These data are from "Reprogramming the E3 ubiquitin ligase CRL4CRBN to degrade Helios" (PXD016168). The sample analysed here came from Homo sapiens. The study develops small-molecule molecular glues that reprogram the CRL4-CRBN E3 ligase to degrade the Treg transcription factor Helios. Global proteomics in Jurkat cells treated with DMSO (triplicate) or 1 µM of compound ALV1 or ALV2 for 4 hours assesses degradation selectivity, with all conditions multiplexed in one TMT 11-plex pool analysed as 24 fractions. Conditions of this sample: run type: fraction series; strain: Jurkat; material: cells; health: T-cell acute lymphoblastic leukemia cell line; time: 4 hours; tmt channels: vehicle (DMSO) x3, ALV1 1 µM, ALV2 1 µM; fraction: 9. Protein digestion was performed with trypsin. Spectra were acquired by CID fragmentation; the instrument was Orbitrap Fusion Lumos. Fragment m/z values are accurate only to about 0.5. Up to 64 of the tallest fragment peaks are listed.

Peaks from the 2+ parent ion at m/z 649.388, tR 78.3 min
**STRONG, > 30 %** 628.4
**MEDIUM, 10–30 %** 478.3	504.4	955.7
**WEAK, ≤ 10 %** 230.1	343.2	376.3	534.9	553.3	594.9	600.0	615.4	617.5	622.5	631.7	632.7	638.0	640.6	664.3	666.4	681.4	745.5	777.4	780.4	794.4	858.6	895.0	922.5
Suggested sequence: DNLPIQIQK[TMT6plex]
Reliability: 0.99
Lower-ranked matches: none in contention
Calculated mass: 1296.7604 Da; Cleavages seen: 6 of 8; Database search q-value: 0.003; Order not shown by the fragments: D1-N2, P4-I5
What each peak is: 478.3 y6++, 504.4 y2, 955.7 y6, 617.5 y3, 534.9 y7++, 794.4 b7, 745.5 y4, 376.3 y1, 777.4 b7-NH3, 640.6 precursor-H2O++, 343.2 b3, 230.1 b2, 922.5 b8, 553.3 b5, 681.4 b6